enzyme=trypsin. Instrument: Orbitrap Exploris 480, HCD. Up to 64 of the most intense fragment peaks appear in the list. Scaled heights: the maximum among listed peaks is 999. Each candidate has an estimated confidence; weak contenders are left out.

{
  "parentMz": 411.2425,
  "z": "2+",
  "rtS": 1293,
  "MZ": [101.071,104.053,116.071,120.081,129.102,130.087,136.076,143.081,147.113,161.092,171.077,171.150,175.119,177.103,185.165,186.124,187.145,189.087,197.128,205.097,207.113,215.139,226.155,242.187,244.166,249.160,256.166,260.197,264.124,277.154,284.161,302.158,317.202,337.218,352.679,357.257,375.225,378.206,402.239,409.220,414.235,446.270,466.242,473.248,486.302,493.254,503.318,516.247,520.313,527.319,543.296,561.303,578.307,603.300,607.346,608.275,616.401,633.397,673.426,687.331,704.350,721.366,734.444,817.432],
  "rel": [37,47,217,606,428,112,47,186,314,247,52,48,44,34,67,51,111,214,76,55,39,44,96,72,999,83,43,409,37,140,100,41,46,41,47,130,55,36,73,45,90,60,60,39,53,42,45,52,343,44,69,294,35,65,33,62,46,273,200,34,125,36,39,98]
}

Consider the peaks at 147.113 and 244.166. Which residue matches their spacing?
A gap of 97.053 fits proline (P), residue mass 97.053.

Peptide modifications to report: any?
The answer is no.

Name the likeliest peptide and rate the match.
STIYIPK, near certain

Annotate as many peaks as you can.
y2: 244.166
y1-H2O: 129.102
y4: 520.313
y1: 147.113
y5: 633.397
a2: 161.092
b2: 189.087
y1-NH3: 130.087
b3-H2O: 284.161
y2-H2O: 226.155
precursor-H2O++: 402.239
b2-H2O: 171.077
imm(Y): 136.076
y5++: 317.202
y6: 734.444
Likely also present: SKDNAIVVITHYQR, 4+, precursor 411.73. Ions: y1 175.119, y3 466.242, y4 603.300, y5 704.350, y6 817.432